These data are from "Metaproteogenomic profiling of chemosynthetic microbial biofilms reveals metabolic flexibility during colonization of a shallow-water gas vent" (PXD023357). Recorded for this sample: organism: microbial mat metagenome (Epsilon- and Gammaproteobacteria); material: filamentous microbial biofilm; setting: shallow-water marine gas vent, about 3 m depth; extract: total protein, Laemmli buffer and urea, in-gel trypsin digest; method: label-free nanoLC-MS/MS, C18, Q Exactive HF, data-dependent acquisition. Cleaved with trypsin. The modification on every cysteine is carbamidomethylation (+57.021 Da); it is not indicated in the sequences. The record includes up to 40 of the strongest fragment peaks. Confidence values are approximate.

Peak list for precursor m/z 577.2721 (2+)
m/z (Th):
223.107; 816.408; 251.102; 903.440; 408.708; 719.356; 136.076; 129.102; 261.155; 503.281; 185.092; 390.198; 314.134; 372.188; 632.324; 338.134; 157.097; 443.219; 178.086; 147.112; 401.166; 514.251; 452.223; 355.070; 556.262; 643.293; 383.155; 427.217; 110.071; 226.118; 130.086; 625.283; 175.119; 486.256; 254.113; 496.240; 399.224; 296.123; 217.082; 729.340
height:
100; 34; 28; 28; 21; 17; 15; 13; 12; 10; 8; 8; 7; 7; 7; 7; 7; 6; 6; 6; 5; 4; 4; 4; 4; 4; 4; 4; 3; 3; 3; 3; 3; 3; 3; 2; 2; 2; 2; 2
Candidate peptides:
- SYSPSEIENK [0.99]
Modified residues: none; Intensity explained: 89%; Measured neutral mass: 1152.530 Da; Stretches of unproven order: S1-Y2
Fragment annotation:
129.102  y1-H2O+
130.086  y1-NH3+
136.076  immonium Y
147.112  y1+
157.097  int(SP-CO)
185.092  int(SP)
217.082  int(SE)
223.107  a2+
251.102  b2+
261.155  y2+
296.123  int(PSE-H2O)
314.134  int(PSE)
338.134  b3+
372.188  y3-H2O+
390.198  y3+
401.166  int(SPSE)
408.708  y7++
427.217  int(PSEI)
443.219  y8-H2O++
452.223  y8++
486.256  y4-NH3+
503.281  y4+
556.262  int(PSEIE)
632.324  y5+
719.356  y6+
816.408  y7+
903.440  y8+